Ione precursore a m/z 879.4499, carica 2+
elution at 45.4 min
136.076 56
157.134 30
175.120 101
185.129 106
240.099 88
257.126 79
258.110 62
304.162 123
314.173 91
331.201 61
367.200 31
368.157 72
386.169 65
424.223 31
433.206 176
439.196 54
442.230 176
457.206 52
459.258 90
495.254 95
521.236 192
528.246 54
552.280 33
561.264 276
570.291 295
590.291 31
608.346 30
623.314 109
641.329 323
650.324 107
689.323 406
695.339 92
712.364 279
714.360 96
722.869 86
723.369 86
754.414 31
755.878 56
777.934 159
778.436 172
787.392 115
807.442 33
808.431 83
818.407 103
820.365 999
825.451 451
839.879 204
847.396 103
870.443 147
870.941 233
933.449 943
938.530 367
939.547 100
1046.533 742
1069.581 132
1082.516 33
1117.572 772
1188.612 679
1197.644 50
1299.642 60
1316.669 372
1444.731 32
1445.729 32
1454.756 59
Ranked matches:
- LAQ(deam)QQAALLMQQEER: 0.99
PTMs: deamidation on Q3; Elemental formula: C73H124N22O26S; Calculated mass: 1756.8778 Da; Error: +4.2 ppm; Intensity explained: 84%; Source protein: Splicing factor 3B subunit 2 (SF3B2, Q13435); Location: 149-163; Protein's organism: Homo sapiens
Assigned peaks:
157.134	a2
175.120	y1
185.129	b2
257.126	int(QQ)
258.110	int(Q(deam)Q)
304.162	y2
314.173	b3
386.169	int(Q(deam)QQ)
424.223	b4-18
433.206	y3
442.230	b4
457.206	int(AQ(deam)QQ)
552.280	b5-18
561.264	y4
570.291	b5
623.314	b6-18
641.329	b6
650.324	y11-17^2+
689.323	y5
695.339	b7-17
712.364	b7
714.360	y12-17^2+
722.869	y12^2+
723.369	y12^2+ M+1
787.392	y13^2+
807.442	b8-18
808.431	b8-17
820.365	y6
825.451	b8
870.443	prec-18^2+
870.941	prec-17^2+
933.449	y7
938.530	b9
1046.533	y8
1069.581	b10
1117.572	y9
1188.612	y10
1197.644	b11
1299.642	y11-17
1316.669	y11
1444.731	y12
1445.729	y12 M+1

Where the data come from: Organism: Homo sapiens. The digest was prepared with trypsin. Precursor fragmentation: HCD.